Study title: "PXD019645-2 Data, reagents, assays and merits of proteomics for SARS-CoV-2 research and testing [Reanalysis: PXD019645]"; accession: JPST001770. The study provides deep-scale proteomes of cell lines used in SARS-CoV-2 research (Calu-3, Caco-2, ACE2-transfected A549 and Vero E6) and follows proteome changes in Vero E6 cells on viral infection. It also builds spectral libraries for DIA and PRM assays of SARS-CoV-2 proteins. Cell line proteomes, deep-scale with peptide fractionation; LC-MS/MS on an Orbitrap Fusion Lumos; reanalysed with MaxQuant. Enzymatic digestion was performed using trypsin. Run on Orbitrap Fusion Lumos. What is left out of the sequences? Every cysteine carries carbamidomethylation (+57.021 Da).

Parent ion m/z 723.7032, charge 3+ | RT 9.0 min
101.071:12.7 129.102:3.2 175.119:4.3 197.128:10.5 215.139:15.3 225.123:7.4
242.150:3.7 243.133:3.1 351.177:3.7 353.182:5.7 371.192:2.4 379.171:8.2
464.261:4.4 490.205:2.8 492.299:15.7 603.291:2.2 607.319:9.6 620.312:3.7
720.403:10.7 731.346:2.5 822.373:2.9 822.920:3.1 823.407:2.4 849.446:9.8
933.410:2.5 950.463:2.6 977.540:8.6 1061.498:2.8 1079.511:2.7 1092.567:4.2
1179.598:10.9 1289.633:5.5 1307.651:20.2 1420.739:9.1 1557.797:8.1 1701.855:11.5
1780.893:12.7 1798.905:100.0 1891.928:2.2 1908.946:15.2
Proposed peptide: ELQPGSHIQSDKEIDAFVR - very high
Modifications: none
Monoisotopic mass: 2168.0862 Da
Matched intensity: 82%
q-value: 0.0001
Residues the ladder does not order: E1-L2, D15-V18
Interpreted peaks:
101.071:12.7 [immonium Q] 129.102:3.2 [none] 175.119:4.3 [y1] 197.128:10.5 [none] 215.139:15.3 [a2] 225.123:7.4 [b2-18]
242.150:3.7 [int(LQ)] 243.133:3.1 [b2] 351.177:3.7 [none] 353.182:5.7 [b3-18] 371.192:2.4 [b3] 379.171:8.2 [int(PGSH)]
464.261:4.4 [none] 490.205:2.8 [none] 492.299:15.7 [none] 603.291:2.2 [none] 607.319:9.6 [y5] 620.312:3.7 [int(PGSHIQ)]
720.403:10.7 [y6] 731.346:2.5 [b7-18] 822.373:2.9 [none] 822.920:3.1 [y14(2+)] 823.407:2.4 [none] 849.446:9.8 [y7]
933.410:2.5 [none] 950.463:2.6 [none] 977.540:8.6 [y8] 1061.498:2.8 [none] 1079.511:2.7 [none] 1092.567:4.2 [y9]
1179.598:10.9 [y10] 1289.633:5.5 [none] 1307.651:20.2 [y11] 1420.739:9.1 [y12] 1557.797:8.1 [y13] 1701.855:11.5 [y15]
1780.893:12.7 [y16-18] 1798.905:100.0 [y16] 1891.928:2.2 [none] 1908.946:15.2 [y17-18]